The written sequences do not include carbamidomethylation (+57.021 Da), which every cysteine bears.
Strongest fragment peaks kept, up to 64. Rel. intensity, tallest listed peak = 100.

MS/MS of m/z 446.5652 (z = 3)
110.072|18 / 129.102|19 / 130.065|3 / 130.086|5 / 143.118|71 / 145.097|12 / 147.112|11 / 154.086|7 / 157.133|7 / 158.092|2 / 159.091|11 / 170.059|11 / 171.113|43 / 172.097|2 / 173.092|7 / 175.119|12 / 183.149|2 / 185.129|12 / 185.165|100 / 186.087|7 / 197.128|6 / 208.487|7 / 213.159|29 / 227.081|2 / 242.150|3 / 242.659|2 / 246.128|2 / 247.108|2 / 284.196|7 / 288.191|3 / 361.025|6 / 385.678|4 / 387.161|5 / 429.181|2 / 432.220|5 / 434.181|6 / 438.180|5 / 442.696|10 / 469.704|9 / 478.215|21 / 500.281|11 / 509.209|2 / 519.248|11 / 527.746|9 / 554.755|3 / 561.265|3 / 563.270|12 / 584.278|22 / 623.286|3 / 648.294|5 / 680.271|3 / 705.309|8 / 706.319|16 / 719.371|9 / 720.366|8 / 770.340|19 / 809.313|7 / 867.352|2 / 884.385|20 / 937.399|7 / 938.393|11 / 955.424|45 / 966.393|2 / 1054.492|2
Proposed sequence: VIAVANGEHGNEK, very strong
Modified residues: none
Chemical formula: C56H92N18O20
Calculated monoisotopic mass: 1336.6735 Da
Bonds covered: 7 of 12
Protein: WXG100 family type VII secretion target (RAM_21300, A0A9R0NY28)
Protein's organism: Amycolatopsis mediterranei
Observed mass: 1336.674 Da
Order not fixed by the main ion series: V1-I2, G7-E8, H9-E12
Identified fragments: 110.072 imm H; 129.102 y(1)-H2O; 130.086 y(1)-NH3; 143.118 internal AV-CO; 147.112 y(1); 157.133 internal IA-CO; 158.092 internal AN-CO; 171.113 internal AV; 185.129 internal IA; 185.165 a(2); 186.087 internal AN; 213.159 b(2); 242.150 internal AVA; 284.196 b(3); 385.678 y(7)^2; 434.181 y(8)-NH3^2; 442.696 y(8)^2; 469.704 y(9)-NH3^2; 478.215 y(9)^2; 527.746 y(10)^2; 554.755 y(11)-NH3^2; 563.270 y(11)^2; 584.278 y(5); 770.340 y(7); 867.352 y(8)-NH3; 884.385 y(8); 938.393 y(9)-NH3; 955.424 y(9); 1054.492 y(10)

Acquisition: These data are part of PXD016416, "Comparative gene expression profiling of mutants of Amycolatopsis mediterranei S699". The sample was prepared from Amycolatopsis mediterranei S699. Recorded for this sample: material: cells. The proteins had been digested by trypsin. MS/MS acquired on Q Exactive.